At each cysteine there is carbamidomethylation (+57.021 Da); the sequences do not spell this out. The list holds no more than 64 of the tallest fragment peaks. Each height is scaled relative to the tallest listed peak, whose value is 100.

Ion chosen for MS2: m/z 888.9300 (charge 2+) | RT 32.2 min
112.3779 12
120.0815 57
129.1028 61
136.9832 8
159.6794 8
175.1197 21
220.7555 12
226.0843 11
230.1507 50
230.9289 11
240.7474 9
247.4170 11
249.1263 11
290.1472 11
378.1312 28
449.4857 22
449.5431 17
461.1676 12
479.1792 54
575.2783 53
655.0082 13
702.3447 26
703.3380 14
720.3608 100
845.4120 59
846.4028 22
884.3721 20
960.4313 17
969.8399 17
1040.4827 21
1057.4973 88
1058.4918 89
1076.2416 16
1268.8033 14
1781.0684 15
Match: DDFTKIPNGVN[Deamidated]GVEDR, 0.75; DDFTKIPN[Deamidated]GVNGVEDR, 0.15
Peak identities (top candidate): y1 at 175.12 | y2 at 290.15 | y5 at 575.28 | y8 at 846.40 | y9 at 960.43 | y10 at 1057.50 | b3 at 378.13 | b4 at 479.18 | b6 at 720.36 | b4-H2O at 461.17 | b6-H2O at 702.34 | b6-NH3 at 703.34 | int. TK at 230.15 | int. FT at 249.13 | imm. F at 120.08 | y10 isotope at 1058.49

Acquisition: The analysed material came from Homo sapiens. Digestion enzyme: trypsin. Ion dissociation was performed by HCD.